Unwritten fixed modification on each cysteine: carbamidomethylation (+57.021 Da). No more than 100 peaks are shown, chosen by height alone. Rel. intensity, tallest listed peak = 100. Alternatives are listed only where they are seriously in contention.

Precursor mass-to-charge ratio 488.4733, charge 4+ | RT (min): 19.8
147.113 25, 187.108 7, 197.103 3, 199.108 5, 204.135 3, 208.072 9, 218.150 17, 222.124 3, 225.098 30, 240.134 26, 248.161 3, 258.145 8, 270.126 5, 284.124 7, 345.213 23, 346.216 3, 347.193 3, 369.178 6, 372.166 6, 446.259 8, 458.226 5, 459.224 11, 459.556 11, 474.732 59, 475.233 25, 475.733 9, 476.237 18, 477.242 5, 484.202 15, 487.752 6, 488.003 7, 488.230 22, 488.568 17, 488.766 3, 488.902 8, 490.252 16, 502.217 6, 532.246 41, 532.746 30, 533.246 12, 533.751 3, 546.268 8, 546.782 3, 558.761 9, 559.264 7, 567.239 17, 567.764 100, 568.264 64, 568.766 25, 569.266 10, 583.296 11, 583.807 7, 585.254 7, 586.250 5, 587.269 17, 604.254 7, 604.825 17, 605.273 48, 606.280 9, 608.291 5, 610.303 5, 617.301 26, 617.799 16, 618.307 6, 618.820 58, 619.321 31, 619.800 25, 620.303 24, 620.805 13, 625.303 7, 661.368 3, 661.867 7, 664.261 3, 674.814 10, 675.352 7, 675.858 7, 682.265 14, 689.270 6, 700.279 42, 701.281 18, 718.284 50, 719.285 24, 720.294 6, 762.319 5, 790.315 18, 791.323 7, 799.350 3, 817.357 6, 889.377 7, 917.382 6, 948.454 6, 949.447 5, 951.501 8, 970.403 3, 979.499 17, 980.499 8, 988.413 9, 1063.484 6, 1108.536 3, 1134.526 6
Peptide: EKEDTDVADGCRETPTK (confidence 0.99)
Modifications: only the fixed ones
Elemental formula: C77H127N23O34S
Error: +0.2 ppm
Share of listed intensity explained: 53%
Organism: Homo sapiens
Neutral mass: 1949.864 Da
What each peak is:
- y1 +K, 147.113
- y2 +T, 248.161
- y3 +P, 345.213
- y4 +T, 446.259
- y8, 948.454
- y8++, 474.732
- y9 +D, 1063.484
- y9++, 532.246
- y10 +A, 1134.526
- y10++, 567.764
- y11++ +V, 617.301
- y12++ +D, 674.814
- b2 +EK, 258.145
- b4 +ED, 502.217
- b6 +TD, 718.284
- b7 +V, 817.357
- y10-H2O++, 558.761
- y11-H2O++, 608.291
- b2-H2O, 240.134
- b3-H2O, 369.178
- b4-H2O, 484.202
- b5-H2O, 585.254
- b6-H2O, 700.279
- b7-H2O, 799.350
- internal-TP, 199.108
- y3 isotope, 346.216
- y8++ isotope, 475.233
- y8++ 2nd isotope, 475.733
- y9++ isotope, 532.746
- y9++ 2nd isotope, 533.246
- y9++ 3rd isotope, 533.751
- y10-H2O++ isotope, 559.264
- y10++ isotope, 568.264
- y10++ 2nd isotope, 568.766
- y10++ 3rd isotope, 569.266
- y11++ isotope, 617.799
- b6-H2O isotope, 701.281
- b6 isotope, 719.285
- b6 2nd isotope, 720.294

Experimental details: Source organism: Homo sapiens. Conditions of this sample: strain: U2OS; treatment: hydroxyurea; time: 24 h; extract: His10-SUMO-2 conjugate purification (denaturing). Enzyme used for proteolysis: trypsin. Fragmentation was carried out by HCD.